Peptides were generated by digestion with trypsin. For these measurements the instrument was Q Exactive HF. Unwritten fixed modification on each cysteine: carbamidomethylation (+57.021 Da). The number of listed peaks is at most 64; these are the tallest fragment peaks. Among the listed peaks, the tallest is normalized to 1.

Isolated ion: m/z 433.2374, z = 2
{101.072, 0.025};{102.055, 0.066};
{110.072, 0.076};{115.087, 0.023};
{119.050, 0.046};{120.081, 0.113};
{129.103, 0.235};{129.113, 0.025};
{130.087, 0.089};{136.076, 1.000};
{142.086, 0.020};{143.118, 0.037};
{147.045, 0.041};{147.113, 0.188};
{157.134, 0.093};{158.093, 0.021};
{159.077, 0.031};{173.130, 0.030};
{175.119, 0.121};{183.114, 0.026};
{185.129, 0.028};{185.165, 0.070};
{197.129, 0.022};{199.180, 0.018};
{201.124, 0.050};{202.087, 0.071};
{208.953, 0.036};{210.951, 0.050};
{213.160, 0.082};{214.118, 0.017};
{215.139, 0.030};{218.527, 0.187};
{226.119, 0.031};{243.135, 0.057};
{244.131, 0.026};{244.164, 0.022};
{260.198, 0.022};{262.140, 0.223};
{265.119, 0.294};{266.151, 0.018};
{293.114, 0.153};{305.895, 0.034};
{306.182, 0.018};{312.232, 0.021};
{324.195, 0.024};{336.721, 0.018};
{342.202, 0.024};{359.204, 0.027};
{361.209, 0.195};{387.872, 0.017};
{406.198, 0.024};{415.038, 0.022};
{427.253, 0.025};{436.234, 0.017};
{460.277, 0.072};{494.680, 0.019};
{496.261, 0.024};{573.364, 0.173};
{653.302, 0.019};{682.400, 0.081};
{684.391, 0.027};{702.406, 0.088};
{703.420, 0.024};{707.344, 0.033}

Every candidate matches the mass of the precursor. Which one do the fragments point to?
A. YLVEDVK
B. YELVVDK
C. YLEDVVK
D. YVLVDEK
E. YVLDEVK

Candidate B.

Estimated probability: 0.99
Peaks accounted for: 102.06 is Imm-E; 129.10 is y1-H2O+; 130.09 is y1-NH3+; 136.08 is Imm-Y; 147.11 is y1+; 185.17 is LV-CO internal; 213.16 is LV internal; 215.14 is EL-CO internal; 243.14 is EL internal; 244.13 is y2-H2O+; 262.14 is y2+; 265.12 is a2+; 293.11 is b2+; 324.20 is ELV-H2O internal; 342.20 is ELV internal; 361.21 is y3+; 406.20 is b3+; 427.25 is LVVD internal; 460.28 is y4+; 573.36 is y5+; 684.39 is y6-H2O+; 702.41 is y6+